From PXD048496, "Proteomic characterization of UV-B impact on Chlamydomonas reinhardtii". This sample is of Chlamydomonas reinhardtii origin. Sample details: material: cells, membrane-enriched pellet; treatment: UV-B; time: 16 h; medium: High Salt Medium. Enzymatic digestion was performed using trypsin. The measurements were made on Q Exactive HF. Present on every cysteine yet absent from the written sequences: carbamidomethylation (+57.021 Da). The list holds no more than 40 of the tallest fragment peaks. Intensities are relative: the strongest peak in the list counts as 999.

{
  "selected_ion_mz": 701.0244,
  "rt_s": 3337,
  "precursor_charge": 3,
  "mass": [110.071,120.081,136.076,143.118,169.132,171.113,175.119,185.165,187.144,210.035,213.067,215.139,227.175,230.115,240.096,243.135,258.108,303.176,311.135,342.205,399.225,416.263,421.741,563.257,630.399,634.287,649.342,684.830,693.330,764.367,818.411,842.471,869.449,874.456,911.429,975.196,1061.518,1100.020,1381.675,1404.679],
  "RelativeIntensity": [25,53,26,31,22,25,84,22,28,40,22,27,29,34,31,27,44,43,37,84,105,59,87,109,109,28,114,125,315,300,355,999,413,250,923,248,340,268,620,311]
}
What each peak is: y1 = 175.12; y2 = 303.18; y3 = 416.26; y5 = 630.40; y7 = 842.47; y7^2+ = 421.74; y12^2+ = 649.34; b3 = 258.11; b3-18 = 240.10; b4-18 = 311.14; a3 = 230.12; Imm-F = 120.08
Peptide: EGAAVTAGFPTGAEPDTILQR
Probability: 0.90
Competing matches: none
Modified residues: none; Elemental formula: C91H145N25O32; Calculated mass: 2100.0487 Da; Share of listed intensity explained: 25%; Protein: Leucine--tRNA ligase (CHLRE_06g293582v5, A0A2K3DQF5); Location: 269-289; Species: Chlamydomonas reinhardtii; Neutral mass: 2100.051 Da